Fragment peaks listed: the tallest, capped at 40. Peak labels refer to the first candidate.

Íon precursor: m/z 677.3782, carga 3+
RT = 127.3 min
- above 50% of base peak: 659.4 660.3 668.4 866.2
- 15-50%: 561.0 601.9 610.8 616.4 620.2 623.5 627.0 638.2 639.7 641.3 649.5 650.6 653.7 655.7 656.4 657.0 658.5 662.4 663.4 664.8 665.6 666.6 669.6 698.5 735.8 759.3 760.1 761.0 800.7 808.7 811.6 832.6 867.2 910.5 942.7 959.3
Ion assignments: 561.0 -> b9^2 | 662.4 -> y12^2 | 698.5 -> y6 | 735.8 -> b12^2 | 759.3 -> y13^2 | 811.6 -> y7 | 866.2 -> y15^2 | 910.5 -> y8 | 942.7 -> b16^2 | 959.3 -> y16^2
Leading candidate: IWNVH[+57.0215]SVLNVLHSLVDK (leaning)
Measured neutral mass: 2029.113 Da

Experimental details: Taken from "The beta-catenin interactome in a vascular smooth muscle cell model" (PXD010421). The biological source of the sample is Rattus norvegicus. Experimental condition: strain: A10 (ATCC CRL-1476); material: aortic vascular smooth muscle cells; medium: high glucose DMEM with 10% fetal bovine serum; treatment: rabbit serum control pull-down; extract: immunoprecipitate eluate. The digestion used trypsin. Instrument used: LTQ Orbitrap Elite. Fragmentation used: CID. The fragment scans are low resolution (about ±0.5 m/z).